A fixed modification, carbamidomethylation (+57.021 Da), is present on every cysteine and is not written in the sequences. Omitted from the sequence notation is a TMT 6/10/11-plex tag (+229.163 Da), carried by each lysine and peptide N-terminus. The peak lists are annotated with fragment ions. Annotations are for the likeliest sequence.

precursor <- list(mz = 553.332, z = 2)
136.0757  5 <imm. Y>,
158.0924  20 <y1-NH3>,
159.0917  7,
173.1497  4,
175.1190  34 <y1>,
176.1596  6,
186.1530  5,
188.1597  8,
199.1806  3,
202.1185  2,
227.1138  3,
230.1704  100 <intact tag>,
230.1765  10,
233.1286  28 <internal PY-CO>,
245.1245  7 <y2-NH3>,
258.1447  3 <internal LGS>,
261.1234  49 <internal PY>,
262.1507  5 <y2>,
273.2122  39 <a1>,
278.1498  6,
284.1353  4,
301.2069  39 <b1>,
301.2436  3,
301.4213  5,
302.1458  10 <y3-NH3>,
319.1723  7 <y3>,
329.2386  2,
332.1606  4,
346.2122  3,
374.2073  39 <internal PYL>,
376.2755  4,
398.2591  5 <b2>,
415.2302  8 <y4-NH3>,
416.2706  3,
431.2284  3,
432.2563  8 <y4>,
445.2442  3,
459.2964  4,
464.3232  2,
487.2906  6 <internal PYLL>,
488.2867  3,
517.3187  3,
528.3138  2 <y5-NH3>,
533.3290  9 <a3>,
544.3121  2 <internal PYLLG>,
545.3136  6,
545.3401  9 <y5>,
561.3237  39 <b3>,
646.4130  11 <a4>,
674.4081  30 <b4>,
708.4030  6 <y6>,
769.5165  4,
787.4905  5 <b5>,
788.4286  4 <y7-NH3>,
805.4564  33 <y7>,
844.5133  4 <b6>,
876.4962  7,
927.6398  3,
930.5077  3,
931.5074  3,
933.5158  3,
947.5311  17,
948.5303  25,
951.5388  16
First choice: APYLLGSR
Certainty: 99%
Modifications: only the fixed ones; Theoretical neutral mass: 1104.6494 Da; Backbone bonds with an ion: 7 of 7; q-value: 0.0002; From protein: Disks large-associated protein 3 (Dlgap3, Q6PFD5); Protein positions: 31-38

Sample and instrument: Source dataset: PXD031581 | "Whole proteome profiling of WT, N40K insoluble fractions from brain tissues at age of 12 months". The specimen is from Mus musculus. Sample details: run type: fraction series; material: hippocampus; time: 12 months of age; extract: RIPA-insoluble fraction (8 M urea, 2% SDS); tmt mix: wild type and N40K transgenic; fraction: 25. The digest was prepared with trypsin. Fragment spectra were generated by HCD and measured on Q Exactive HF.